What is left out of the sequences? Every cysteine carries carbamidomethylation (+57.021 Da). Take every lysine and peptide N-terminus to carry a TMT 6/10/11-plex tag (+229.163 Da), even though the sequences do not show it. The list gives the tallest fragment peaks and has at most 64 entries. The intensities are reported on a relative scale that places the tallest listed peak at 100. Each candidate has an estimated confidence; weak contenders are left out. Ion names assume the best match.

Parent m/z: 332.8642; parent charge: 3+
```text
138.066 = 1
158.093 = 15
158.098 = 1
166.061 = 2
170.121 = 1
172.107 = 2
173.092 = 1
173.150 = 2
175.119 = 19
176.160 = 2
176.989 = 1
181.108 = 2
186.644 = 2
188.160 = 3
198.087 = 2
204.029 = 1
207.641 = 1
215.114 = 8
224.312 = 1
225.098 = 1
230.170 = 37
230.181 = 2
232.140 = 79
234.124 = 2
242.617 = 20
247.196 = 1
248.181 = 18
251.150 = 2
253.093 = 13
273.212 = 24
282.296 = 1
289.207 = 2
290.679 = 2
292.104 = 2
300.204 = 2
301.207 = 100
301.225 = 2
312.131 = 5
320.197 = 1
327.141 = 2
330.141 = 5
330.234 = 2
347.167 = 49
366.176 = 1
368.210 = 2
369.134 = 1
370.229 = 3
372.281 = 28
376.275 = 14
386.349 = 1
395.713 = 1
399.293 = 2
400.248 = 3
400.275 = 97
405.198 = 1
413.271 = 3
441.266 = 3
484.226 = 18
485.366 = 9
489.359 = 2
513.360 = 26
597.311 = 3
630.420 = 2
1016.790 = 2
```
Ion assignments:
* 301.207 = b1+
* 400.275 = b2+
* 232.140 = y2+
* 347.167 = y3+
* 230.170 = whole tag
* 372.281 = a2+
* 513.360 = b3+
* 273.212 = a1+
* 242.617 = y4++
* 175.119 = y1+
* 484.226 = y4+
* 158.093 = y1-NH3+
* 253.093 = int(HD)
* 485.366 = a3+
* 215.114 = y2-NH3+
* 330.141 = y3-NH3+
* 597.311 = y5+
* 251.150 = int(LH)
* 366.176 = int(LHD)
* 225.098 = int(HD-CO)
Peptide: AVLHDGR
Confidence: 0.99
PTMs: only the fixed ones
Calculated monoisotopic mass: 995.5715 Da
Mass error: -0.7 ppm
Bonds covered: 6 of 6
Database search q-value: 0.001
Source protein: AarF domain-containing protein kinase 1 (ADCK1, Q86TW2)
Position in protein: 172-178
Taxon: Homo sapiens
Order not fixed by the main ion series: none

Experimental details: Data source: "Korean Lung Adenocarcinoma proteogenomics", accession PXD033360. The material is from Homo sapiens. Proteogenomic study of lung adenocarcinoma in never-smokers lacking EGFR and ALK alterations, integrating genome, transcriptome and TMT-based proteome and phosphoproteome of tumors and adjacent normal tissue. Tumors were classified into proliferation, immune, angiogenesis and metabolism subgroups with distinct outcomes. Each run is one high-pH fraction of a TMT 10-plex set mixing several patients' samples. Conditions of this sample: material: lung tissue; clinical group: never-smoker lung adenocarcinoma without EGFR or ALK alteration; extract: tryptic peptides, high-pH reversed-phase fraction, global proteome; fraction: 15. Proteins were cut into peptides with trypsin. Spectra were recorded on Q Exactive using HCD fragmentation.